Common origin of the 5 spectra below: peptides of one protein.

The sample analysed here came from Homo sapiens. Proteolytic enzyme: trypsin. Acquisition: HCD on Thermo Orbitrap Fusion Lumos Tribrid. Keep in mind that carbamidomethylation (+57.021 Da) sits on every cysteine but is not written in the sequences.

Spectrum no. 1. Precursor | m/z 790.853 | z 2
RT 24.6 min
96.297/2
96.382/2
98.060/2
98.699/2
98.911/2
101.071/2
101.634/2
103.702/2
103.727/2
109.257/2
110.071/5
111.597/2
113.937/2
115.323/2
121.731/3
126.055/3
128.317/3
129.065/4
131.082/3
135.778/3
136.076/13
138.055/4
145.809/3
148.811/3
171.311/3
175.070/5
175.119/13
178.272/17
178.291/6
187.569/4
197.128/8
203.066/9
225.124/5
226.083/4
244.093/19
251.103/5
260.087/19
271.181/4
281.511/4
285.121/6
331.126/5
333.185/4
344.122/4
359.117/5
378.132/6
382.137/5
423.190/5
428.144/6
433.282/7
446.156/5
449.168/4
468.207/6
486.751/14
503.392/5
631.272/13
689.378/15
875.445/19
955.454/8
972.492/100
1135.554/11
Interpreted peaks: 175.119 y1, 689.378 y5, 875.445 y7, 972.492 y8, 486.751 y8++, 1135.554 y9, 203.066 b2, 260.087 b3, 331.126 b4, 446.156 b5, 271.181 y2-NH3, 955.454 y8-NH3, 428.144 b5-H2O, 175.070 a2, 129.065 GA internal, 244.093 DGA internal, 359.117 DGAD internal, 101.071 Q immonium, 136.076 Y immonium
Best match: SDGADYPGECQLLR
Confidence: 0.99
Other candidates: n/a

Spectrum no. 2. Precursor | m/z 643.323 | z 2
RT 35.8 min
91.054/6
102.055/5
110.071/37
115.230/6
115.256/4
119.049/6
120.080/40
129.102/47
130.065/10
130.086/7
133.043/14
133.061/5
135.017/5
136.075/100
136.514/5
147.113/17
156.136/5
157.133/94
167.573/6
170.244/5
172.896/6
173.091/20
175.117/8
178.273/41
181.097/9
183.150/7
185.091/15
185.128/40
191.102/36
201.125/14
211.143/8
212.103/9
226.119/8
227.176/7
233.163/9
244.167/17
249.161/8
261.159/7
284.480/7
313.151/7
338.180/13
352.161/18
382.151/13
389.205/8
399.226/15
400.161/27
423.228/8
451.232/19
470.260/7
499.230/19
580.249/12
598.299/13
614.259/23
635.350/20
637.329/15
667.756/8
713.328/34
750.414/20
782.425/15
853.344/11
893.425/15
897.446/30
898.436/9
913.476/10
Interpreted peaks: 191.102 y2, 389.205 y4, 185.128 b2, 399.226 b4, 635.350 b6, 782.425 b7, 897.446 b8, 173.091 y2-H2O, 157.133 a2, 352.161 DVH internal, 400.161 HFD internal, 451.232 VDVH internal, 499.230 DVHF internal, 110.071 H immonium, 120.080 F immonium
Best match: AIVDVHFDPTTA
Confidence: 0.99
Other candidates: n/a

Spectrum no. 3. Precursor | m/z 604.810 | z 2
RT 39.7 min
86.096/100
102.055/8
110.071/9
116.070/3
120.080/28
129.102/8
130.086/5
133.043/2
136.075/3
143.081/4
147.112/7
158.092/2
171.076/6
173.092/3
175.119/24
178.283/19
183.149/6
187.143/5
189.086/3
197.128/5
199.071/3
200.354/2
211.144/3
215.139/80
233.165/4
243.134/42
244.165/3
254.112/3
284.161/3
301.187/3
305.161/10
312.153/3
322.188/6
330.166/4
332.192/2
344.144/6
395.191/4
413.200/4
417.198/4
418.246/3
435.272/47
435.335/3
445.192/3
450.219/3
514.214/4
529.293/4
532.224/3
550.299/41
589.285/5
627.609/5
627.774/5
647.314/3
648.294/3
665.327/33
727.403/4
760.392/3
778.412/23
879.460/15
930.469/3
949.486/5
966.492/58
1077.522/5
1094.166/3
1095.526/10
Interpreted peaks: 175.119 y1, 322.188 y2, 435.272 y3, 550.299 y4, 665.327 y5, 778.412 y6, 879.460 y7, 966.492 y8, 1095.526 y9, 243.134 b2, 330.166 b3, 158.092 y1-NH3, 305.161 y2-NH3, 418.246 y3-NH3, 647.314 y5-H2O, 648.294 y5-NH3, 760.392 y6-H2O, 1077.522 y9-H2O, 312.153 b3-H2O, 413.200 b4-H2O, 215.139 a2, 171.076 ST-H2O internal, 189.086 ST internal, 344.144 LDD internal, 417.198 STLD internal, 445.192 TLDD internal, 86.096 L/I immonium, 102.055 E immonium, 120.080 F immonium
Best match: IESTLDDLFR
Confidence: 0.99
Other candidates: n/a

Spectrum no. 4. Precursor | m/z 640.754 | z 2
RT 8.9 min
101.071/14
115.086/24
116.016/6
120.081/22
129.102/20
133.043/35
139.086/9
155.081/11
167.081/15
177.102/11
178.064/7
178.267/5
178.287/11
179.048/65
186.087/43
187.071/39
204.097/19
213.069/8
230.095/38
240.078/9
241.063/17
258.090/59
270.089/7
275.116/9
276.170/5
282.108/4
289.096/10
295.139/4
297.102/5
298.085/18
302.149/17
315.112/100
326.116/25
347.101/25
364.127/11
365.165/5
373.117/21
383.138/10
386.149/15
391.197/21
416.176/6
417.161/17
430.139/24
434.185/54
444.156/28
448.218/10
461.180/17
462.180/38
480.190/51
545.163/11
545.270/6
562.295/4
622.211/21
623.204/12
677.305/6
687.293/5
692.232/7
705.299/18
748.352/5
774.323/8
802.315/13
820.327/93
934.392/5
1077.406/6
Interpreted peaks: 204.097 y2, 364.127 y3, 461.180 y4, 276.170 b2, 391.197 b3, 448.218 b4, 545.270 b5, 705.299 b6, 820.327 b7, 1077.406 b9, 186.087 y2-H2O, 187.071 y2-NH3, 347.101 y3-NH3, 444.156 y4-NH3, 687.293 b6-H2O, 802.315 b7-H2O, 677.305 a6, 315.112 GPC internal, 373.117 PCD internal, 386.149 PCQ internal, 430.139 DGPC internal, 101.071 Q immonium, 120.081 F immonium, 133.043 C(cam) immonium
Best match: KFDGPCDPCQG
Confidence: 0.99
Other candidates: n/a

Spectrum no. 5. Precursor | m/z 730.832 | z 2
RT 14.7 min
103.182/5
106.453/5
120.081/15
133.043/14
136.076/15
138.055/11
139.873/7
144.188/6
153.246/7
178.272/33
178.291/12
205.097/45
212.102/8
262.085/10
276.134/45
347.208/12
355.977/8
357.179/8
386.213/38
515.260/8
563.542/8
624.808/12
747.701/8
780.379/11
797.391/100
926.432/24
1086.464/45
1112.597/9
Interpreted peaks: 386.213 y4, 515.260 y5, 797.391 y8, 926.432 y9, 1086.464 y10, 205.097 b2, 276.134 b3, 212.102 PN internal, 120.081 F immonium, 133.043 C(cam) immonium
Best match: FGAVCEPNAEGPGR
Confidence: 0.99
Other candidates: n/a

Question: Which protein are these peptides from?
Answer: Agrin (AGRN, O00468).